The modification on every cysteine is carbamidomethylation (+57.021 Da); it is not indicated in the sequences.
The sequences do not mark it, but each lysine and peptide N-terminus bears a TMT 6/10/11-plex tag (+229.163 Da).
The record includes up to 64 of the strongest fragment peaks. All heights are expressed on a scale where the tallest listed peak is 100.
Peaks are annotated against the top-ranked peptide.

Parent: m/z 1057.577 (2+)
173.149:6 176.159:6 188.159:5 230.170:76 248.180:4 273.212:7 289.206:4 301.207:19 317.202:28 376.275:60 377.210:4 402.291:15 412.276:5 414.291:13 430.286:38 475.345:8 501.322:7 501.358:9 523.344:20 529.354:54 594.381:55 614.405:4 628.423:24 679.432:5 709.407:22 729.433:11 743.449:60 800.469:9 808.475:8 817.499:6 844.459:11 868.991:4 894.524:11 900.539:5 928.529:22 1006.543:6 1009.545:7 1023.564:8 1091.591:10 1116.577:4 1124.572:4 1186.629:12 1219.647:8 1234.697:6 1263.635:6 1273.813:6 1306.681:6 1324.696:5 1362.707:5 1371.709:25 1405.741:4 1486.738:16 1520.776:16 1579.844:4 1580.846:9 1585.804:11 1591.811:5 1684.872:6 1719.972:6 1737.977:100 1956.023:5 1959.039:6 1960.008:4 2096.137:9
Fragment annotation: y1 +K 376.275 | y2 +F 523.344 | y3 +A 594.381 | y4 +D 709.407 | y5 +V 808.475 | y7 +QS 1023.564 | y8 +Y 1186.629 | y10 +GQ 1371.709 | y11 +D 1486.738 | y12 +V 1585.804 | y13 +V 1684.872 | b1 +S 317.202 | b2 +I 430.286 | b3 +V 529.354 | b4 +V 628.423 | b5 +D 743.449 | b6 +G 800.469 | b7 +Q 928.529 | b8 +Y 1091.591 | b9 +Q 1219.647 | b10 +S 1306.681 | b11 +V 1405.741 | b12 +D 1520.776 | b13 +A 1591.811 | y7-17 1006.543 | b2-18 412.276 | a1 289.206 | a2 402.291 | a3 501.358 | a7 900.539 | intact tag 230.170
Likeliest peptide: SIVVDGQYQSVDAFK (99%)
Modified residues: only the fixed ones; Chemical formula: C90[13C]8H154N20[15N]2O29; Share of listed intensity explained: 67%; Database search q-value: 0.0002

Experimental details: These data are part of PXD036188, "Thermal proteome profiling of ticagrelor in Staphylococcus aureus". The sample under study is from Staphylococcus aureus. Sample details: tmt mix: ticagrelor doses and temperatures (2D thermal proteome profiling). Enzyme: trypsin. Measured on Q Exactive.